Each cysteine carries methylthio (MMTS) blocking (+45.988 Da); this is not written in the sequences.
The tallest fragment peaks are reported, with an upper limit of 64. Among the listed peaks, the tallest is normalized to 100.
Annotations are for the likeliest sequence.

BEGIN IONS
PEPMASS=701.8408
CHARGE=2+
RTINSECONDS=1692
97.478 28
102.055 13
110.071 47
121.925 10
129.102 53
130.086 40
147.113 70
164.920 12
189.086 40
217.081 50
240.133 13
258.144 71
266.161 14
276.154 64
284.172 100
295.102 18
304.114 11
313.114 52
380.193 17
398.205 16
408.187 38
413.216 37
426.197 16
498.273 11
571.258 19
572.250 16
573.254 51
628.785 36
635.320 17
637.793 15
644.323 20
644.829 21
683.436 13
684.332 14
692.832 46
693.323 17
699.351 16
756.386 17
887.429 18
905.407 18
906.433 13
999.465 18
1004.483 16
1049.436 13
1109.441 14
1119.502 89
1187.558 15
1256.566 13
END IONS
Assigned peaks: 102.055: E immonium; 110.071: H immonium; 129.102: y1-H2O; 130.086: y1-NH3; 147.113: y1; 266.161: y2-H2O; 284.172: y2; 498.273: y4; 628.785: b11++; 635.320: y11-H2O++; 644.323: y11++; 644.829: y11++ isotope; 692.832: precursor-H2O++; 693.323: precursor-NH3++; 905.407: b8; 1004.483: b9; 1119.502: b10; 1256.566: b11
Top candidate: DFRGEGKDVDHK
Assignment confidence: good, 90%
Modifications: none; Molecular formula: C59H91N19O21; Error: +2.4 ppm; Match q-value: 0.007

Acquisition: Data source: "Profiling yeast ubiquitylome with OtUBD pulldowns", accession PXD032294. This sample is of Saccharomyces cerevisiae origin. Yeast grown in YPD to mid-log phase and lysed by cryogrinding with NEM. Lysate was native or urea-denatured, then pulled down with OtUBD or control resin and eluted with glycine pH 2.5. Proteins were MMTS-alkylated, trypsin-digested and analysed by LC-MS/MS on a Q Exactive. Experimental condition: material: whole cell lysate, affinity pulldown eluate; medium: YPD; time: mid-exponential phase. For digestion, trypsin was used. The peptides were measured on Q Exactive.